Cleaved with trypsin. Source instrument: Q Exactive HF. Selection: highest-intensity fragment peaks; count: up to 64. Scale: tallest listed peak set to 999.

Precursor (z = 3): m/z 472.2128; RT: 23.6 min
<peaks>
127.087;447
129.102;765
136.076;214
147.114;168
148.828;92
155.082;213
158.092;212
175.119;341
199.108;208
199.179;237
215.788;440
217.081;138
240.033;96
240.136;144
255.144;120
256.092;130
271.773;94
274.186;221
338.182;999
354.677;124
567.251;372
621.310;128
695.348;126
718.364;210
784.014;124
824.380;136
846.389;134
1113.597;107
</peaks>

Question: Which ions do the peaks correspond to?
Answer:
ion	m/z
y1 +R	175.119
y2 +Y	338.182
y5 +GGD	567.251
y6 +K	695.348
y7 +E	824.380
b2 +GP	155.082
y1-NH3	158.092
a2	127.087
int SE	217.081
immonium Y	136.076

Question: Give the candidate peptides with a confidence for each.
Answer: GPGSEYEKGGDYR (confidence 99%)

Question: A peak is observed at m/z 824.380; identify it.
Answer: Ion y7 is the peak at m/z 824.380: the last 7 residues (EKGGDYR), charge 1+.

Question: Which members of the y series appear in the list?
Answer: y1, y2, y5, y6 and y7.

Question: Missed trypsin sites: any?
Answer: 1 missed: after K8.

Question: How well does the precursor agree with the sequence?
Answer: m/z calculated: 472.2126. Resulting error: +0.4 ppm.